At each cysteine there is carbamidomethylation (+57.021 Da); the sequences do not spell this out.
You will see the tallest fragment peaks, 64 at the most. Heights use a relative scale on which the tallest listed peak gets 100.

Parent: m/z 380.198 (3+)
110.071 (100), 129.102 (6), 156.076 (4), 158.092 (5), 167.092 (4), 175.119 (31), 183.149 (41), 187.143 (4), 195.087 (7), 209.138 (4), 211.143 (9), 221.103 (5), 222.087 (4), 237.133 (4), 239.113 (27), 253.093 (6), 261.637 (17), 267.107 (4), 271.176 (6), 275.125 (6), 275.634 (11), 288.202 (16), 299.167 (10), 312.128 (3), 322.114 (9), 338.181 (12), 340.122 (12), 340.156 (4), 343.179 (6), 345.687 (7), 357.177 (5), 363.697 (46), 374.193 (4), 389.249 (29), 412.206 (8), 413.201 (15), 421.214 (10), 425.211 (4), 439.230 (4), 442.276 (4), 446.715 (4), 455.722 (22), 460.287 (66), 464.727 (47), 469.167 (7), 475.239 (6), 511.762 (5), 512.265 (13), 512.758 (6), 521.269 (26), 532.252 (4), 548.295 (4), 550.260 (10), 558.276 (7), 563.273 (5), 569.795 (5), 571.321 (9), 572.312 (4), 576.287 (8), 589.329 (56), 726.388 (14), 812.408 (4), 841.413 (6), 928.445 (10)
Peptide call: PLSDHEATLR
Match probability: 50%
Not ruled out: PISDHEATLR (50%)
Observed mass: 1137.572 Da
Explained peaks (best match):
175.12 y1 +R
288.20 y2 +L
389.25 y3 +T
460.29 y4 +A
589.33 y5 +E
726.39 y6 +H
363.70 y6²⁺
841.41 y7 +D
421.21 y7²⁺
928.45 y8 +S
464.73 y8²⁺
521.27 y9²⁺ +L
211.14 b2 +PL
413.20 b4 +SD
550.26 b5 +H
275.63 b5²⁺
340.16 b6²⁺ +E
158.09 y1-NH3
271.18 y2-NH3
442.28 y4-H2O
571.32 y5-H2O
412.21 y7-H2O²⁺
455.72 y8-H2O²⁺
512.27 y9-H2O²⁺
512.76 y9-NH3²⁺
532.25 b5-H2O
183.15 a2
374.19 prec-H2O³⁺
569.80 prec²⁺
239.11 internal HE-CO
253.09 internal DH
267.11 internal HE
322.11 internal SDH-H2O
340.12 internal SDH
469.17 internal SDHE
110.07 imm. H

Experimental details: Taxonomy: Homo sapiens. Ions fragmented via HCD.